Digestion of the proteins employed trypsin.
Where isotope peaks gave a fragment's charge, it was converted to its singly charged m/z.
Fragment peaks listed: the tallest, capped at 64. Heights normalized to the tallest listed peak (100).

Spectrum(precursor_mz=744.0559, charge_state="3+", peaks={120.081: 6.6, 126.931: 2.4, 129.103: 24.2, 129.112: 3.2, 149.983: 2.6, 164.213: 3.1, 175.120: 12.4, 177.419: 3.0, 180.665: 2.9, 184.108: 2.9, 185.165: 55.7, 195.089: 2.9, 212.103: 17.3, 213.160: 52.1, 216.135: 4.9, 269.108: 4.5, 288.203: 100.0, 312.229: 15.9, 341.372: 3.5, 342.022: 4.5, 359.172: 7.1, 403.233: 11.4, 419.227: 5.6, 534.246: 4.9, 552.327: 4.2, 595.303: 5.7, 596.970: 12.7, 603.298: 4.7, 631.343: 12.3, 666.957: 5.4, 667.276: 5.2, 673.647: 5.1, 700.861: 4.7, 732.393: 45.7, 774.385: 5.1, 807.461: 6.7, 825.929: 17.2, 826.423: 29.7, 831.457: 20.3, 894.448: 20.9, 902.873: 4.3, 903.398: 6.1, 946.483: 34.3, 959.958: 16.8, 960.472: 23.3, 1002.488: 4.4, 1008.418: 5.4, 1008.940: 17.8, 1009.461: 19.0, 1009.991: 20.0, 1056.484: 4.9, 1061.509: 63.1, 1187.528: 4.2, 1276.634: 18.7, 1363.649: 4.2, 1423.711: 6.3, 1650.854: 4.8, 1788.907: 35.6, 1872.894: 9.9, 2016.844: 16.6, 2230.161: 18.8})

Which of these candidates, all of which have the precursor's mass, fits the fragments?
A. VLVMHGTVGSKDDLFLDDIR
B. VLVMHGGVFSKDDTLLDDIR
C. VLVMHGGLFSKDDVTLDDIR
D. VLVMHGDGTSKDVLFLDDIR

Selected: C, VLVMHGGLFSKDDVTLDDIR. Matched b and y ions by option: 10 for A, 10 for B, 18 for C and 10 for D.

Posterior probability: 0.99
Explained peaks: [(120.081, "immonium F"), (129.112, "immonium R"), (175.120, "y1"), (185.165, "a2"), (195.089, "internal HG"), (213.160, "b2"), (216.135, "internal SK"), (269.108, "internal MH"), (288.203, "y2"), (312.229, "b3"), (403.233, "y3"), (595.303, "y10^2"), (631.343, "y5"), (732.393, "y6"), (807.461, "b8"), (825.929, "y15^2"), (826.423, "y15^2 isotope"), (831.457, "y7"), (894.448, "y16^2"), (946.483, "y8"), (959.958, "y17^2"), (1061.509, "y9"), (1276.634, "y11"), (1423.711, "y12"), (1650.854, "y15"), (2230.161, "p")]